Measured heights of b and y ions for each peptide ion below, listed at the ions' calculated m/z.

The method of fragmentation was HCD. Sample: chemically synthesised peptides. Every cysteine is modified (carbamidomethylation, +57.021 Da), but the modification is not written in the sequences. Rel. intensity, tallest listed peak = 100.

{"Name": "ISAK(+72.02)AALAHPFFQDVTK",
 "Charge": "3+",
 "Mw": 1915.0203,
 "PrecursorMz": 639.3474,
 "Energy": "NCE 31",
 "peaks": [[147.113, 37, "y1+"], [201.123, 42, "b2+"], [248.160, 38, "y2+"], [272.160, 46, "b3+"], [347.229, 19, "y3+"], [462.256, 11, "y4+"], [468.269, 1, "b9++"], [472.277, 2, "b4+"], [491.256, 14, "y8++"], [543.314, 5, "b5+"], [559.785, 19, "y9++"], [590.314, 7, "y5+"], [614.351, 3, "b6+"], [651.846, 10, "y11++"], [687.364, 25, "y12++"], [722.883, 61, "y13++"], [727.435, 2, "b7+"], [737.383, 10, "y6+"], [785.407, 9, "b14++"], [798.472, 2, "b8+"], [822.941, 18, "y14++"], [858.459, 25, "y15++"], [884.451, 10, "y7+"], [885.465, 5, "b16++"], [901.975, 49, "y16++"], [981.504, 100, "y8+"], [1032.584, 1, "b10+"], [1118.563, 20, "y9+"], [1189.600, 17, "y10+"], [1302.684, 7, "y11+"], [1373.721, 5, "y12+"], [1444.758, 8, "y13+"], [1454.779, 1, "b13+"]]}

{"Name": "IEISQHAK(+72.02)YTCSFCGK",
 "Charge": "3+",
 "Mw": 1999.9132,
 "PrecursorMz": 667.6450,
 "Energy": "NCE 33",
 "peaks": [[147.113, 15, "y1+"], [204.134, 33, "y2+"], [243.134, 100, "b2+"], [356.218, 4, "b3+"], [927.911, 8, "b15++"], [979.521, 9, "b8+"]]}

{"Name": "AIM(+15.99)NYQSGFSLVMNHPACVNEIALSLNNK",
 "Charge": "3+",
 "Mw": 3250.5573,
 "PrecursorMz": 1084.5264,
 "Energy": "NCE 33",
 "peaks": [[147.113, 20, "y1+"], [185.128, 100, "b2+"], [261.156, 66, "y2+"], [332.164, 92, "b3+"], [375.199, 63, "y3+"], [446.207, 42, "b4+"], [488.283, 54, "y4+"], [575.315, 96, "y5+"], [609.270, 37, "b5+"], [688.399, 48, "y6+"], [759.436, 73, "y7+"], [1001.563, 24, "y9+"], [1115.605, 29, "y10+"], [1327.635, 27, "b12+"]]}